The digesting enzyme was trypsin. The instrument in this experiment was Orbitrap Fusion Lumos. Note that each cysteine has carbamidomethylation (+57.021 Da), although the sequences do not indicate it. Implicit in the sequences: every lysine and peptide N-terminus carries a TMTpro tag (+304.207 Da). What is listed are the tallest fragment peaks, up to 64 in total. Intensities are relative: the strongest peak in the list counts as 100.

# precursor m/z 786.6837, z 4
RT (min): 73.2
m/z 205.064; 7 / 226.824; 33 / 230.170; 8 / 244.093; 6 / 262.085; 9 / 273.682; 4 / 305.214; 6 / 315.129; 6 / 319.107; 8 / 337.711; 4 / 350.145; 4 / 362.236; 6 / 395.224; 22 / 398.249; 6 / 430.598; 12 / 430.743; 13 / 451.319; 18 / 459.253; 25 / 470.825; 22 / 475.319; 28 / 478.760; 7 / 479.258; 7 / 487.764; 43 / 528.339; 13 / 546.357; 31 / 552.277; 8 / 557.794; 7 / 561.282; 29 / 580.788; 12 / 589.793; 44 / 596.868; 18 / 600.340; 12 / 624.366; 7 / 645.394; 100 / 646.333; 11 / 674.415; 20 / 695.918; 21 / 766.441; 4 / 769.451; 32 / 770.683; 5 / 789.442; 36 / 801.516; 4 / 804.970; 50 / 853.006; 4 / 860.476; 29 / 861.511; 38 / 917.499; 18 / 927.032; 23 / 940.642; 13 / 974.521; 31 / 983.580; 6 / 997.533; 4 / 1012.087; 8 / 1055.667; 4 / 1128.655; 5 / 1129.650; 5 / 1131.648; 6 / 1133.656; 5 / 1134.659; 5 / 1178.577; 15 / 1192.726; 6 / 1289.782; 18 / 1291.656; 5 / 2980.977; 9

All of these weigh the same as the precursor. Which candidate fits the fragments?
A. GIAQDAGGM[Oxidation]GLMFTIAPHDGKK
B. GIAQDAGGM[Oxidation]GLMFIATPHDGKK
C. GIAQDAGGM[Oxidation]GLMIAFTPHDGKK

C, GIAQDAGGM[Oxidation]GLMIAFTPHDGKK. In terms of matched b and y ions, the counts are 25 for A, 26 for B and 28 for C.

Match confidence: 0.99
Marked peaks: y1 +K 451.319; y3 +GK 940.642; y3²⁺ 470.825; y4 +D 1055.667; y4²⁺ 528.339; y5 +H 1192.726; y5²⁺ 596.868; y5³⁺ 398.249; y6 +P 1289.782; y6²⁺ 645.394; y6³⁺ 430.598; y7²⁺ +T 695.918; y8²⁺ +F 769.451; y9²⁺ +A 804.970; y10²⁺ +I 861.511; y11²⁺ +M 927.032; y12²⁺ +L 983.580; y13²⁺ +G 1012.087; b1 +G 362.236; b2 +I 475.319; b3 +A 546.357; b4 +Q 674.415; b5 +D 789.442; b6 +A 860.476; b7 +G 917.499; b8 +G 974.521; b10 +M[Oxidation]G 1178.577; b11 +L 1291.656; y10-NH3²⁺ 853.006; prec-CH4SO⁴⁺ 770.683; internal GM[Oxidation] 205.064; internal QD 244.093; internal GGM[Oxidation] 262.085; internal AQD 315.129; internal GGM[Oxidation]G 319.107; internal PHD 350.145; cleaved tag 305.214